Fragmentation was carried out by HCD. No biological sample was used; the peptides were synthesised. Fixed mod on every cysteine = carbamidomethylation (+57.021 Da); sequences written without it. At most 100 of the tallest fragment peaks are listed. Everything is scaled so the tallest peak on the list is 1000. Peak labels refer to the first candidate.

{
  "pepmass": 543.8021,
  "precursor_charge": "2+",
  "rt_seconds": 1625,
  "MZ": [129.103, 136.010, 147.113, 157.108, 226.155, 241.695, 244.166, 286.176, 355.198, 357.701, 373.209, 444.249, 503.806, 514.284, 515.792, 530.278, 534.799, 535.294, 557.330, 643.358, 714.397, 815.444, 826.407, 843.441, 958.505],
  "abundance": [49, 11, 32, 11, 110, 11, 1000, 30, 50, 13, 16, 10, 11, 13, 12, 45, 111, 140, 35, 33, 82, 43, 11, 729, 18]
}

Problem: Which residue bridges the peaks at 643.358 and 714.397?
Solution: Gap 71.039: alanine (A), residue mass 71.037.

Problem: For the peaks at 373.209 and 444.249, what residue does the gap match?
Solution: The gap is 71.040, which matches alanine (A), residue mass 71.037.

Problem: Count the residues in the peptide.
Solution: It has 9 residues.

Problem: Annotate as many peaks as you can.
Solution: y1-H2O at 129.103 | y1 at 147.113 | y2-H2O at 226.155 | y2 at 244.166 | y3-H2O at 355.198 | b6^2+ at 357.701 | y3 at 373.209 | y4 at 444.249 | b4 at 530.278 | prec-H2O^2+ at 534.799 | prec-NH3^2+ at 535.294 | y5 at 557.330 | b5 at 643.358 | b6 at 714.397 | a7 at 815.444 | b7-NH3 at 826.407 | b7 at 843.441

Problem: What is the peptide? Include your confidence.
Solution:
#1 RLMELAEPK [secure, 99%]

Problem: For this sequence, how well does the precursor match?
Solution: Error in ppm: -0.6 (calculated m/z 543.8024).